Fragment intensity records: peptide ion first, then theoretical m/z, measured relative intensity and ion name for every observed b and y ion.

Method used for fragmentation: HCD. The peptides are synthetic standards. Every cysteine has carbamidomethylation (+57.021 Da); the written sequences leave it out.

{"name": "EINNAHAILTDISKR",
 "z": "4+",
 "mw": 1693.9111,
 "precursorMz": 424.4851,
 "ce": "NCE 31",
 "mz_values": [152.111, 175.119, 195.627, 243.134, 252.169, 278.168, 303.214, 309.682, 339.541, 340.162, 360.206, 385.228, 390.246, 408.907, 416.748, 446.921, 473.290, 484.935, 503.330, 508.809, 577.338, 612.857, 618.357, 653.344, 669.878, 679.316, 719.405, 726.900, 832.489, 945.573, 1016.610],
 "intensity_values": [2, 24, 6, 6, 34, 1, 11, 16, 1, 2, 28, 23, 100, 13, 24, 12, 6, 13, 51, 20, 26, 8, 67, 1, 4, 1, 57, 2, 20, 7, 8],
 "ion": ["y_2^2+", "y_1", "y_3^2+", "b_2", "y_4^2+", "y_7^3+", "y_2", "y_5^2+", "y_9^3+", "b_6^2+", "y_6^2+", "y_10^3+", "y_3", "y_11^3+", "y_7^2+", "y_12^3+", "y_8^2+", "y_13^3+", "y_4", "y_9^2+", "y_10^2+", "y_11^2+", "y_5", "b_12^2+", "y_12^2+", "b_6", "y_6", "y_13^2+", "y_7", "y_8", "y_9"]}

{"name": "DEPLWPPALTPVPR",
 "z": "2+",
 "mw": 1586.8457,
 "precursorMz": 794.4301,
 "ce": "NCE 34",
 "mz_values": [175.119, 245.077, 272.172, 342.130, 425.761, 455.214, 468.293, 474.287, 567.327, 569.341, 641.293, 672.395, 682.425, 736.917, 738.346, 753.462, 850.515, 947.567, 1133.647, 1246.731],
 "intensity_values": [4, 11, 3, 28, 6, 18, 4, 39, 2, 3, 11, 1, 2, 1, 1, 2, 11, 100, 7, 1],
 "ion": ["y_1", "b_2", "y_2", "b_3", "y_8^2+", "b_4", "y_4", "y_9^2+", "y_10^2+", "y_5", "b_5", "y_12^2+", "y_6", "y_13^2+", "b_6", "y_7", "y_8", "y_9", "y_10", "y_11"]}

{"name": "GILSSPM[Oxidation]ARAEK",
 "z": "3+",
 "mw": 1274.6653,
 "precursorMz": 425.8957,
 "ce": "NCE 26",
 "mz_values": [147.113, 171.113, 284.197, 409.713, 453.229, 465.247, 496.745, 553.287, 574.331, 721.366, 818.419, 905.451, 992.483],
 "intensity_values": [8, 26, 5, 83, 46, 7, 63, 100, 5, 2, 18, 5, 6],
 "ion": ["y_1", "b_2", "b_3", "y_7^2+", "y_8^2+", "b_9^2+", "y_9^2+", "y_10^2+", "y_5", "y_6", "y_7", "y_8", "y_9"]}

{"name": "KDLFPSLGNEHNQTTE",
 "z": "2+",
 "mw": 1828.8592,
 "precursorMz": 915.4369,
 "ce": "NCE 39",
 "mz_values": [148.060, 244.129, 249.108, 350.156, 357.213, 504.282, 592.257, 619.812, 676.833, 688.366, 729.316, 972.515, 1029.423, 1101.557, 1142.507, 1229.539, 1326.592],
 "intensity_values": [9, 100, 15, 3, 47, 31, 5, 3, 3, 3, 20, 2, 5, 6, 2, 3, 8],
 "ion": ["y_1", "b_2", "y_2", "y_3", "b_3", "b_4", "y_5", "b_11^2+", "b_12^2+", "b_6", "y_6", "b_9", "y_9", "b_10", "y_10", "y_11", "y_12"]}

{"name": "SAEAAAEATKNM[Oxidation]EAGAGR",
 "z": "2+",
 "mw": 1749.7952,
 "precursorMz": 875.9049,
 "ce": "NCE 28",
 "mz_values": [159.076, 175.119, 232.140, 288.119, 303.178, 359.156, 360.199, 430.193, 431.236, 501.230, 560.279, 561.272, 625.793, 630.273, 661.312, 696.830, 701.310, 707.314, 732.349, 760.338, 796.870, 802.358, 821.357, 832.389, 930.453, 949.452, 1044.496, 1050.500, 1121.537, 1191.531, 1250.579, 1320.574, 1321.616, 1391.611, 1392.654],
 "intensity_values": [18, 13, 23, 38, 8, 49, 34, 69, 48, 47, 19, 10, 26, 52, 57, 63, 39, 19, 82, 2, 42, 25, 100, 9, 9, 57, 12, 86, 86, 10, 62, 18, 58, 8, 23],
 "ion": ["b_2", "y_1", "y_2", "b_3", "y_3", "b_4", "y_4", "b_5", "y_5", "b_6", "y_6", "y_11^2+", "y_12^2+", "b_7", "y_13^2+", "y_14^2+", "b_8", "y_7", "y_15^2+", "b_16^2+", "y_16^2+", "b_9", "y_8", "y_17^2+", "b_10", "y_9", "b_11", "y_10", "y_11", "b_12", "y_12", "b_13", "y_13", "b_14", "y_14"]}

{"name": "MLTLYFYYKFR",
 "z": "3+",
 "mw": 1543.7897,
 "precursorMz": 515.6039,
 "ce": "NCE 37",
 "mz_values": [175.119, 245.132, 322.187, 450.282, 462.242, 543.774, 613.346, 776.409, 923.477, 1086.541, 1199.625],
 "intensity_values": [77, 15, 18, 27, 24, 28, 64, 87, 100, 92, 11],
 "ion": ["y_1", "b_2", "y_2", "y_3", "y_6^2+", "y_7^2+", "y_4", "y_5", "y_6", "y_7", "y_8"]}

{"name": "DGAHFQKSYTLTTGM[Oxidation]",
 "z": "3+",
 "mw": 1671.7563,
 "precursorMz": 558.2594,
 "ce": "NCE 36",
 "mz_values": [166.053, 173.056, 223.075, 244.093, 324.122, 381.152, 392.690, 425.170, 436.206, 517.738, 528.220, 568.262, 573.279, 624.804, 639.302, 656.279, 675.328, 784.374, 871.406, 1034.469, 1135.517],
 "intensity_values": [100, 8, 52, 2, 10, 21, 1, 2, 6, 3, 13, 5, 1, 3, 1, 14, 2, 4, 2, 1, 1],
 "ion": ["y_1", "b_2", "y_2", "b_3", "y_3", "b_4", "b_7^2+", "y_4", "b_8^2+", "b_9^2+", "b_5", "b_10^2+", "y_10^2+", "b_11^2+", "y_6", "b_6", "b_12^2+", "b_7", "b_8", "b_9", "b_10"]}

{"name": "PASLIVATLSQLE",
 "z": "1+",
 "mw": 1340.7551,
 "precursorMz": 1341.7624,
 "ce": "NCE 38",
 "mz_values": [148.060, 169.097, 256.129, 369.213, 482.297, 581.366],
 "intensity_values": [8, 31, 88, 100, 39, 13],
 "ion": ["y_1", "b_2", "b_3", "b_4", "b_5", "b_6"]}

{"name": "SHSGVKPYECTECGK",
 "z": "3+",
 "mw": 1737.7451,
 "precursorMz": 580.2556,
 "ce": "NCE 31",
 "mz_values": [147.113, 204.134, 225.098, 312.130, 347.188, 364.165, 369.152, 377.647, 428.719, 442.168, 468.220, 493.208, 572.226, 594.255, 596.315, 623.780, 636.273, 685.808, 688.301, 714.318, 754.286, 757.834, 768.316, 796.827, 826.364, 856.431, 883.328, 985.474, 1046.392, 1143.445, 1271.539, 1370.608, 1375.595],
 "intensity_values": [5, 8, 100, 11, 3, 15, 4, 2, 3, 1, 11, 4, 20, 8, 4, 1, 16, 1, 2, 15, 15, 71, 1, 1, 1, 1, 12, 1, 7, 37, 1, 1, 1],
 "ion": ["y_1", "y_2", "b_2", "b_3", "b_7^2+", "y_3", "b_4", "y_6^2+", "b_8^2+", "y_7^2+", "b_5", "y_4", "y_9^2+", "y_5", "b_6", "b_11^2+", "y_10^2+", "y_11^2+", "b_12^2+", "y_12^2+", "y_6", "y_13^2+", "b_13^2+", "b_14^2+", "y_14^2+", "b_8", "y_7", "b_9", "y_8", "y_9", "y_10", "y_11", "b_12"]}